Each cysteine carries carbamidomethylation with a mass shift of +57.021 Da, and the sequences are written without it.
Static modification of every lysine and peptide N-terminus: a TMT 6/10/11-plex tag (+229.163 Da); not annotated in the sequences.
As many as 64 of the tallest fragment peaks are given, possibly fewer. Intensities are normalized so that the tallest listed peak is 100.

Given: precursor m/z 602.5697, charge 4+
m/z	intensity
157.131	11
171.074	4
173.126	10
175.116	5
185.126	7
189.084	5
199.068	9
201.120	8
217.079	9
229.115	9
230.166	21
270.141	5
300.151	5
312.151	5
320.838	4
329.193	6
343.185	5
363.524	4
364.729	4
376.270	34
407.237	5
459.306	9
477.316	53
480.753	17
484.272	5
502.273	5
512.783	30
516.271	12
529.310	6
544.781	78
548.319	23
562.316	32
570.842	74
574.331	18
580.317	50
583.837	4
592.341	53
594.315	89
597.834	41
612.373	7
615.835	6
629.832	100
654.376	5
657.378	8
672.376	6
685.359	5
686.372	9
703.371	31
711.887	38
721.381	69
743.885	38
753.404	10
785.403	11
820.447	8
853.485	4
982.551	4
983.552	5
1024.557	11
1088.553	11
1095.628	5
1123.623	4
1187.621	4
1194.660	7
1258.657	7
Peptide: VRGDVGM[Oxidation]AGVAIDTVEDTK
Confidence: 0.99
PTMs: oxidation on M7; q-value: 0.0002; Protein: Methylmalonyl-CoA mutase, mitochondrial (Mmut, P16332); Taxon: Mus musculus
Matched peaks: 157.131: internal AI-CO, 173.126: internal TV-CO, 185.126: internal AI, 189.084: internal DT-CO, 199.068: internal DT-H2O, 201.120: internal TV, 217.079: internal DT, 229.115: internal ID, 230.166: tag ion, 300.151: internal AID, 329.193: b4++, 376.270: y1, 407.237: b6++, 459.306: y2-H2O, 477.316: y2, 480.753: b7++, 516.271: b8++, 544.781: b9++, 574.331: y3-H2O, 592.341: y3, 594.315: b10++, 629.832: b11++, 657.378: b4, 686.372: b12++, 703.371: y4-H2O, 721.381: y4, 743.885: b13++, 785.403: b14-H2O++, 820.447: y5, 1024.557: b9-CH4SO, 1088.553: b9, 1123.623: b10-CH4SO, 1187.621: b10, 1194.660: b11-CH4SO, 1258.657: b11

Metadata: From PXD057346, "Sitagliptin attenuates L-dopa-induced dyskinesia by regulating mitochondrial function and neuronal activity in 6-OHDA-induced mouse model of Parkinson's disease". Source species: Mus musculus. The sample: run type: fraction series; material: striatum; mixed conditions: vehicle + L-dopa and sitagliptin + L-dopa; fraction: fraction 09. The proteins had been digested by trypsin. Instrument = Orbitrap Exploris 240; fragmentation = HCD.